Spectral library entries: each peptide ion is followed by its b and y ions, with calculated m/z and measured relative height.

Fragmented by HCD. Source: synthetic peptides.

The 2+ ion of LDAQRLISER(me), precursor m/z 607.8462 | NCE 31
- 189.135  14 (y1)
- 229.118  3 (b2)
- 405.209  5 (y3)
- 493.791  100 (y8(2+))
- 518.293  3 (y4)
- 551.304  1 (y9(2+))
- 584.315  2 (b5)
- 631.377  6 (y5)
- 697.399  1 (b6)
- 810.483  3 (b7)
- 897.515  1 (b8)
- 1026.558  10 (b9)

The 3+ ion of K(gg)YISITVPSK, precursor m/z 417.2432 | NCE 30
- 136.074  6 (imm. Y)
- 147.113  13 (y1)
- 166.102  3 (y3(2+))
- 234.145  18 (y2)
- 331.198  100 (y3)
- 406.208  11 (b2)
- 430.266  11 (y4)
- 519.293  14 (b3)
- 531.314  19 (y5)
- 606.325  17 (b4)
- 644.398  5 (y6)
- 719.409  5 (b5)
- 731.430  20 (y7)
- 820.456  4 (b6)

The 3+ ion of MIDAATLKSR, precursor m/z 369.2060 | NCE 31
- 175.119  55 (y1)
- 195.627  1 (y3(2+))
- 245.132  8 (b2)
- 252.169  7 (y4(2+))
- 262.151  33 (y2)
- 302.692  33 (y5(2+))
- 338.211  51 (y6(2+))
- 360.159  3 (b3)
- 373.730  54 (y7(2+))
- 390.246  75 (y3)
- 422.733  9 (b8(2+))
- 431.243  85 (y8(2+))
- 487.785  27 (y9(2+))
- 503.330  64 (y4)
- 604.378  100 (y5)
- 675.415  73 (y6)
- 746.452  36 (y7)
- 844.460  3 (b8)
- 861.479  37 (y8)

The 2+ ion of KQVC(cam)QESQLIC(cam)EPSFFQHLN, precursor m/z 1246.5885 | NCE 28
- 257.161  6 (b2)
- 356.229  22 (b3)
- 383.204  57 (y3)
- 511.262  21 (y4)
- 516.260  8 (b4)
- 644.318  11 (b5)
- 658.331  16 (y5)
- 773.361  34 (b6)
- 805.399  15 (y6)
- 860.393  17 (b7)
- 892.431  6 (y7)
- 988.452  27 (b8)
- 989.484  100 (y8)
- 1101.536  58 (b9)
- 1118.526  25 (y9)
- 1124.020  62 (b18(2+))
- 1180.562  97 (b19(2+))
- 1182.541  13 (y19(2+))
- 1214.620  66 (b10)
- 1278.557  46 (y10)
- 1374.650  13 (b11)
- 1391.641  19 (y11)
- 1503.693  23 (b12)
- 1504.725  9 (y12)

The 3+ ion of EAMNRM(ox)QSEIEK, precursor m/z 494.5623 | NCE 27
- 147.113  12 (y1)
- 201.087  6 (b2)
- 276.155  10 (y2)
- 303.161  1 (y5(2+))
- 375.157  3 (b6(2+))
- 389.239  10 (y3)
- 440.708  2 (y7(2+))
- 518.282  15 (y4)
- 518.758  34 (y8(2+))
- 575.780  100 (y9(2+))
- 605.314  35 (y5)
- 641.300  61 (y10(2+))
- 676.818  11 (y11(2+))
- 733.373  8 (y6)
- 880.408  5 (y7)

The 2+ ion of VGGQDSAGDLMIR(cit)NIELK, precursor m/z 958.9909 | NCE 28
- 147.113  18 (y1)
- 157.097  11 (b2)
- 214.119  4 (b3)
- 260.197  40 (y2)
- 342.177  35 (b4)
- 389.239  38 (y3)
- 457.204  45 (b5)
- 502.324  25 (y4)
- 544.236  10 (b6)
- 615.273  21 (b7)
- 616.366  100 (y5)
- 672.295  5 (b8)
- 773.452  55 (y6)
- 787.322  26 (b9)
- 886.536  44 (y7)
- 900.406  17 (b10)
- 1017.576  51 (y8)
- 1031.446  26 (b11)
- 1130.660  31 (y9)
- 1144.530  15 (b12)
- 1245.687  18 (y10)
- 1302.709  84 (y11)
- 1373.746  27 (y12)
- 1460.778  22 (y13)
- 1575.805  15 (y14)

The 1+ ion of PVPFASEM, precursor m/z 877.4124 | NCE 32
- 197.128  20 (b2)
- 279.101  7 (y2)
- 294.181  7 (b3)
- 366.133  7 (y3)
- 437.170  7 (y4)
- 441.250  5 (b4)
- 512.287  9 (b5)
- 584.238  6 (y5)
- 599.319  5 (b6)
- 681.291  100 (y6)
- 728.361  3 (b7)
- 780.360  3 (y7)

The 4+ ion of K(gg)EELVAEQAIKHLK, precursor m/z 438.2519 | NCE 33
- 147.113  16 (y1)
- 260.197  9 (y2)
- 355.240  2 (y6(2+))
- 372.188  21 (b2)
- 397.256  21 (y3)
- 419.269  10 (y7(2+))
- 483.790  15 (y8(2+))
- 501.230  53 (b3)
- 519.309  100 (y9(2+))
- 525.351  18 (y4)
- 568.843  43 (y10(2+))
- 614.314  32 (b4)
- 625.385  7 (y11(2+))
- 638.435  13 (y5)
- 689.906  3 (y12(2+))
- 709.472  27 (y6)
- 713.383  4 (b5)
- 837.531  14 (y7)
- 966.573  9 (y8)
- 1037.610  8 (y9)

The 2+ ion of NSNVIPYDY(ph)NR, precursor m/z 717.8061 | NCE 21
- 202.082  7 (b2)
- 316.125  9 (b3)
- 415.194  43 (b4)
- 454.171  4 (y6(2+))
- 510.713  2 (y7(2+))
- 528.278  29 (b5)
- 617.269  2 (y9(2+))
- 810.282  1 (y5)
- 907.335  100 (y6)
- 1020.419  42 (y7)
- 1119.487  5 (y8)
- 1233.530  2 (y9)

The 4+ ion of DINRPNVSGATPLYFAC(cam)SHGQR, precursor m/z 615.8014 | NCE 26
- 175.119  5 (y1)
- 229.118  12 (b2)
- 360.199  5 (y3)
- 405.217  8 (b7(2+))
- 445.880  35 (y11(3+))
- 448.733  8 (b8(2+))
- 477.244  5 (b9(2+))
- 479.563  12 (y12(3+))
- 497.258  2 (y4)
- 499.262  8 (b4)
- 512.762  12 (b10(2+))
- 584.290  5 (y5)
- 596.315  2 (b5)
- 611.812  20 (b12(2+))
- 619.790  10 (y10(2+))
- 668.317  100 (y11(2+))
- 710.358  18 (b6)
- 718.841  18 (y12(2+))
- 744.696  45 (y20(3+))
- 754.359  5 (y13(2+))
- 782.870  25 (y14(2+))
- 809.426  15 (b7)
- 815.358  8 (y7)
- 826.386  22 (y15(2+))
- 896.458  5 (b8)
- 953.480  5 (b9)
- 962.426  5 (y8)
- 1024.517  8 (b10)
- 1125.565  10 (b11)